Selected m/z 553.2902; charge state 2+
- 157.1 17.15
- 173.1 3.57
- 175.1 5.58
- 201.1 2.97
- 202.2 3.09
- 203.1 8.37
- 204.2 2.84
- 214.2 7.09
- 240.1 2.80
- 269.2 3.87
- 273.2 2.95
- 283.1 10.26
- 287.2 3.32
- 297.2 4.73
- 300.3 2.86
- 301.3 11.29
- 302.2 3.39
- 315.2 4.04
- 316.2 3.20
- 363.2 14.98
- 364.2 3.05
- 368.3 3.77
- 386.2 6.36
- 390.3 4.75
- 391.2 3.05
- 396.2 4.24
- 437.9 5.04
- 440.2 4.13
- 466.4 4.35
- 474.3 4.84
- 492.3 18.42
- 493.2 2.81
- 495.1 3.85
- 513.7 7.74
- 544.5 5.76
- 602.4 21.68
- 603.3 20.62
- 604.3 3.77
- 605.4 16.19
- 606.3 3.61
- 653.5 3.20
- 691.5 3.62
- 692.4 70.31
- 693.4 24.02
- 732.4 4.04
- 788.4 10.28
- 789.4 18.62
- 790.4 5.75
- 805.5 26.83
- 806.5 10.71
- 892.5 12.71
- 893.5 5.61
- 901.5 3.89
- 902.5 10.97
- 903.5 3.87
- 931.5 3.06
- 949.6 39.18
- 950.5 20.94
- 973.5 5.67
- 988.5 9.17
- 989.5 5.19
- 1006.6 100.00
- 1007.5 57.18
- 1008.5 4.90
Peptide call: VGGSISIESEK, almost certain
Formula: C46H80N12O19
Intensity explained: 71%
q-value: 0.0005
Ion assignments: 157.1 -> b2 | 214.2 -> b3 | 273.2 -> a4 | 283.1 -> b4-H2O | 301.3 -> b4 | 363.2 -> y3 | 364.2 -> y3 isotope | 386.2 -> a5 | 396.2 -> b5-H2O | 474.3 -> y4-H2O | 492.3 -> y4 | 493.2 -> y4 isotope | 544.5 -> parent-H2O++ | 605.4 -> y5 | 606.3 -> y5 isotope | 692.4 -> y6 | 693.4 -> y6 isotope | 788.4 -> y7-NH3 | 805.5 -> y7 | 806.5 -> y7 isotope | 892.5 -> y8 | 893.5 -> y8 isotope | 949.6 -> y9 | 950.5 -> y9 isotope | 988.5 -> y10-H2O | 1006.6 -> y10 | 1007.5 -> y10 isotope

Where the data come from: Recorded for this sample: organism: enrichment culture (Acetobacterium wieringae and Comamonas sp.); material: cells; medium: H2/bicarbonate minimal medium; treatment: no isoprene; time: 10 days. Protease: trypsin. Fragmentation by HCD; spectra measured on Orbitrap Fusion Lumos. MS2 resolution: low (0.5 m/z tolerance).